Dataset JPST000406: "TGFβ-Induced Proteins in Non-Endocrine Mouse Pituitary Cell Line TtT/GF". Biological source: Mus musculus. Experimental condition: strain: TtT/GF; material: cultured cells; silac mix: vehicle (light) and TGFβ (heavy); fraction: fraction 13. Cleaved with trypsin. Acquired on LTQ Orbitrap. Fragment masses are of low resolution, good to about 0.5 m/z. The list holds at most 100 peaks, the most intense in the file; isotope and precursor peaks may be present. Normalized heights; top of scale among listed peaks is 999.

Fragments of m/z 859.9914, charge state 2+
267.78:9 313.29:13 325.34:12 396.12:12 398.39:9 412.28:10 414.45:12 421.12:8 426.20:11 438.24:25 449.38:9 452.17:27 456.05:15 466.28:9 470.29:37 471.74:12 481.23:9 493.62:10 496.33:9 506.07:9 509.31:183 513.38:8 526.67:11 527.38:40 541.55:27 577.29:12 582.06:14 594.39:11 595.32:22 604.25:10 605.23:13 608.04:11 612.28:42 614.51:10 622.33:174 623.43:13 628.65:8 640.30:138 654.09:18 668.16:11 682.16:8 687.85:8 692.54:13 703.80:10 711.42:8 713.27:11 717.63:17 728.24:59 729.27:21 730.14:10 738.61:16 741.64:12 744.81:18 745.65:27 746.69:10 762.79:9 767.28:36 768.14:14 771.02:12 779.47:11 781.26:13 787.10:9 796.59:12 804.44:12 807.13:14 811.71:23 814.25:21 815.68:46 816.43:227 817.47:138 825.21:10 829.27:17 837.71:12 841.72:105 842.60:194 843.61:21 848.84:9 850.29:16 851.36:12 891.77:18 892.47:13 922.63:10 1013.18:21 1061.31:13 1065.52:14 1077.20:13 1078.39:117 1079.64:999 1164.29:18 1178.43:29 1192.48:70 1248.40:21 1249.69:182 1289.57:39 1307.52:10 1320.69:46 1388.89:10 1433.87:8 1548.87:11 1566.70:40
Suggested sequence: AITIAGIPQSIIEC(+57.02)VK(+6.02)
Confidence: 0.99
Alternatives: none
Mods: carbamidomethylation on C14 and a heavy SILAC label on K16; Chemical formula: C70[13C]6H133N19O23S; Calculated mass: 1717.9744 Da; Mass error: -3.6 ppm; Explained intensity: 54%; Source protein: Poly(rC)-binding protein 2 (Pcbp2, Q61990); Species: Mus musculus; Neutral mass: 1717.968 Da
Ion assignments:
b5-H2O 452.17
b5 470.29
b6-H2O 509.31
b6 527.38
a7 612.28
b7-H2O 622.33
b7-H2O isotope 623.43
b7 640.30
y6 767.28
y6 isotope 768.14
y15-H2O++ 815.68
y9 1079.64
b12 1178.43
y10 1192.48
y11 1249.69
b13-H2O 1289.57
y12 1320.69
b15 1566.70